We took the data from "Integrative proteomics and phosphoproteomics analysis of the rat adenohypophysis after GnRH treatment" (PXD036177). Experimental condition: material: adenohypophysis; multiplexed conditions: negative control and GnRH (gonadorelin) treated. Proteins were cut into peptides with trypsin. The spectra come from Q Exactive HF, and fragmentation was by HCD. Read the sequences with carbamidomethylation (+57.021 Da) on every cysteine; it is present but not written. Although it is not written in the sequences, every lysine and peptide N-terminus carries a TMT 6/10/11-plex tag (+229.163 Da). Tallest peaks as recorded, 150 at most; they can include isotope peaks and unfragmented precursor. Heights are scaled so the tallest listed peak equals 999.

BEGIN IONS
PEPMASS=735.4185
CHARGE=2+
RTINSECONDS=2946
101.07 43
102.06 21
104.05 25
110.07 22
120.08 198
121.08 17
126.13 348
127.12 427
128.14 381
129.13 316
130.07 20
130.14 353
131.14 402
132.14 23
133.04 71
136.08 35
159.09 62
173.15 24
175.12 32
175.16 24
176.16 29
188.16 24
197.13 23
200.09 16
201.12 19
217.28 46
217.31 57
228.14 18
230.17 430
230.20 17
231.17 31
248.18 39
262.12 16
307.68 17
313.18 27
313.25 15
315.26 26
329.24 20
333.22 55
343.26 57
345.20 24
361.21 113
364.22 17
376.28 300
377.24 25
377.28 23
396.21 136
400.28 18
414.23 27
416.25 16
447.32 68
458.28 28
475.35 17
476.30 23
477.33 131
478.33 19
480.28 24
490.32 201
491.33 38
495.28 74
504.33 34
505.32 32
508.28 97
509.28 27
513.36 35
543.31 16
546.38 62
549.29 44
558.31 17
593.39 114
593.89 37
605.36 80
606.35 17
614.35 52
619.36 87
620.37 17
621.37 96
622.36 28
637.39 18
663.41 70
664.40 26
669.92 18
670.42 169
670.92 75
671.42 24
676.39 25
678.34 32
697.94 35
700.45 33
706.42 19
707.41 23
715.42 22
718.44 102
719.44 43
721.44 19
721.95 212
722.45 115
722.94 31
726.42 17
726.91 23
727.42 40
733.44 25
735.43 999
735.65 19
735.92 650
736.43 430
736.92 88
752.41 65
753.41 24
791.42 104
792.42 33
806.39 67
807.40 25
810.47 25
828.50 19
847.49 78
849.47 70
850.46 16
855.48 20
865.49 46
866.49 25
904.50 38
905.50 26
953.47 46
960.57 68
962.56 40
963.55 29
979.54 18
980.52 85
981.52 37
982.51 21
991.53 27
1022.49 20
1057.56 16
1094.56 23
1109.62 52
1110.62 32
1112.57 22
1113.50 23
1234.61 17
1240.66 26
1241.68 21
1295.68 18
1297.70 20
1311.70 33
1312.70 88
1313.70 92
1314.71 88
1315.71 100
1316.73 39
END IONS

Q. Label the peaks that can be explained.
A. 376.28 (y1 +K); 490.32 (y2 +N); 718.44 (y4 +LD); 849.47 (y5 +M); 962.56 (y6 +L); 1109.62 (y7 +F); 361.21 (b1 +M); 508.28 (b2 +F); 621.37 (b3 +L); 752.41 (b4 +M); 865.49 (b5 +L); 980.52 (b6 +D); 1094.56 (b7 +N); 847.49 (b5-H2O); 333.22 (a1); 480.28 (a2); 726.42 (precursor-H2O²⁺); 726.91 (precursor-NH3²⁺); 104.05 (immonium M); 120.08 (immonium F); 230.17 (tag ion); 126.13 (tag reporter); 127.12 (tag reporter); 128.14 (tag reporter); 129.13 (tag reporter); 130.14 (tag reporter); 131.14 (tag reporter); 121.08 (immonium F+i); 132.14 (tag reporter+i); 231.17 (tag ion+i); 377.28 (y1+i); 491.33 (y2+i); 509.28 (b2+i); 719.44 (y4+i); 753.41 (b4+i); 866.49 (b5+i); 981.52 (b6+i); 1110.62 (y7+i)

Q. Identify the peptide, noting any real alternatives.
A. MFLMLDNK (prob. 99%)

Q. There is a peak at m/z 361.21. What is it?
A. Peak m/z 361.21 -> b1: the first residue (M), charge 1+.

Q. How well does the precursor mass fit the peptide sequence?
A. The expected m/z is 735.4167, making the error +2.5 ppm.

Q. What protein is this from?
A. Signal transducer and activator of transcription 1 (Stat1, A0A0G2JX93), residues 646 to 653 (not unique: other genes encoding it, 1).